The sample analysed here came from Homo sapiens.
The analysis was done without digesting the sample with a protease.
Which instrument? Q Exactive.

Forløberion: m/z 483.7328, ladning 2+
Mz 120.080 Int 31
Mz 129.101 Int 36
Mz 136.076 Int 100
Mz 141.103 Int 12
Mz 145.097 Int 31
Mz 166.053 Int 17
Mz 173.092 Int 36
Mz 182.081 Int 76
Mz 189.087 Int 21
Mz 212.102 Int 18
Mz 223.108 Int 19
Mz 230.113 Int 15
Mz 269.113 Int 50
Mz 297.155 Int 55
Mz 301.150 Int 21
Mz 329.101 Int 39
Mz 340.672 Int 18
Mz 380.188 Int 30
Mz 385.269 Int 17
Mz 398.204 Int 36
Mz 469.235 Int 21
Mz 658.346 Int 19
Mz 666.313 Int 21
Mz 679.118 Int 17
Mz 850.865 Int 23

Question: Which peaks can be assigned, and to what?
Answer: 136.076 is imm. Y, 145.097 is a2, 173.092 is b2, 182.081 is y1, 189.087 is int TS, 212.102 is int QT-H2O, 230.113 is int QT, 269.113 is y2, 297.155 is int AQP, 301.150 is b3, 380.188 is b4-H2O, 398.204 is b4, 469.235 is b5, 666.313 is y6

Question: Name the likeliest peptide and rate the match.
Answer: TAQPAQTSY (confidence 85%); alternatively TAQKPGDSY (confidence 15%)

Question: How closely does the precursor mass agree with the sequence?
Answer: Taking 483.7300 as the calculated m/z, the error equals +5.8 ppm.

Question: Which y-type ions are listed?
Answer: y1, y2 and y6.